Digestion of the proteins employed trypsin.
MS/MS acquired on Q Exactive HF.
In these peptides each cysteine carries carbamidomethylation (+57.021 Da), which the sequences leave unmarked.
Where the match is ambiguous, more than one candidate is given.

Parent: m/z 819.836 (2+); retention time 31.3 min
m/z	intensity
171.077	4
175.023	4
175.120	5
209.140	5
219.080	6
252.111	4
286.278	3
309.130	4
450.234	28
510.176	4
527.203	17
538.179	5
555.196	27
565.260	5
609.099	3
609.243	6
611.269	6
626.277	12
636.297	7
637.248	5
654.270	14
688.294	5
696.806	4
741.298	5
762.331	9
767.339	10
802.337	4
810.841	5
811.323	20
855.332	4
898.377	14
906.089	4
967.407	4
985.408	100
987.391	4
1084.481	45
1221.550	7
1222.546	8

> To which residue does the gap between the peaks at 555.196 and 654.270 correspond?
Subtraction gives 99.074, which matches the residue mass of valine (V) (99.068).

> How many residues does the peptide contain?
Number of residues: 15.

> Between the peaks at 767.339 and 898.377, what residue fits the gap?
The spacing comes out at 131.038. That corresponds to methionine (M), residue mass 131.040.

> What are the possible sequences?
- DMGNHVSMMADSTSR [0.99]

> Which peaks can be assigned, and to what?
y_1 175.120 | a_2 219.080 | internal NH 252.111 | internal GNH 309.130 | y_4 450.234 | a_5 527.203 | b_5-NH3 538.179 | b_5 555.196 | y_5 565.260 | y_11 2+ 611.269 | a_6 626.277 | y_6 636.297 | b_6-NH3 637.248 | b_6 654.270 | y_13-NH3 2+ 688.294 | y_13 2+ 696.806 | b_7 741.298 | y_14 2+ 762.331 | y_7 767.339 | parent-H2O 2+ 810.841 | parent-NH3 2+ 811.323 | y_8 898.377 | y_9-H2O 967.407 | y_9 985.408 | y_10 1084.481 | y_11 1221.550 | y_11 iso1 1222.546

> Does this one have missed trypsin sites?
Zero missed sites.

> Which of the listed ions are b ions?
b5, b6 and b7.

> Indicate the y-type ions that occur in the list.
y1, y4, y5, y6, y7, y8, y9, y10, y11, y13 and y14.

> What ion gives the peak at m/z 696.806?
Peak at m/z 696.806, assigned y_13 2+: the last 13 residues (GNHVSMMADSTSR), charge 2+.